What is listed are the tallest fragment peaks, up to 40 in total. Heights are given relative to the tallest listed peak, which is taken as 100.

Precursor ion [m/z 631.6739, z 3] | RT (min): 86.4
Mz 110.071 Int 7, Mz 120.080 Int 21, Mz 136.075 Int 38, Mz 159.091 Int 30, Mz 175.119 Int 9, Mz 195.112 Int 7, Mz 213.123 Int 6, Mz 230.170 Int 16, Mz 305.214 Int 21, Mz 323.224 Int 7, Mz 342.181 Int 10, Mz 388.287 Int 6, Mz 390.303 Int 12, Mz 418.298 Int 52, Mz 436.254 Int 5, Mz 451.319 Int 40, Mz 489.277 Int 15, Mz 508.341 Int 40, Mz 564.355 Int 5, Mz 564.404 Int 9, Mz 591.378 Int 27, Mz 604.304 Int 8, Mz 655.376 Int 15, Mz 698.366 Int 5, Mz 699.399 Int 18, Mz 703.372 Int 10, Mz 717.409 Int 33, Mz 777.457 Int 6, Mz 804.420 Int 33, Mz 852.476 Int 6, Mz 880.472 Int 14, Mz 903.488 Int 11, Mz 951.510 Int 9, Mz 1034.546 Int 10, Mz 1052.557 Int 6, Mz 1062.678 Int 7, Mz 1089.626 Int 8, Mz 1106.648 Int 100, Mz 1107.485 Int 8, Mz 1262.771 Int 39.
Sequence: (tmtpro)-LPDSYATWM(ox)GK(tmtpro) (secure, 99%)
Mods: a TMTpro tag on the N-terminus, oxidation on M9 and a TMTpro tag on K11; Chemical formula: C74[13C]14H135N15[15N]4O24S; Mass error: -0.0 ppm; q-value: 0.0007; Observed mass: 1892.000 Da
Annotation: imm(Y) = 136.075; imm(W) = 159.091; whole tag = 305.214; a1 = 390.303; b1 = 418.298; y1 = 451.319; y2 = 508.341; y3-CH4SO = 591.378; y3 = 655.376; b4-H2O = 699.399; b4 = 717.409; y4-CH4SO = 777.457; a5 = 852.476; b5 = 880.472; b6 = 951.510; b7-H2O = 1034.546; b7 = 1052.557

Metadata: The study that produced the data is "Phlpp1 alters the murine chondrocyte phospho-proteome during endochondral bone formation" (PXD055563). The analysed material came from Mus musculus. Recorded for this sample: material: chondrocytes; extract: total protein (unenriched); fraction: 11. Enzyme: trypsin. Mass spectrometer used: Orbitrap Fusion Lumos.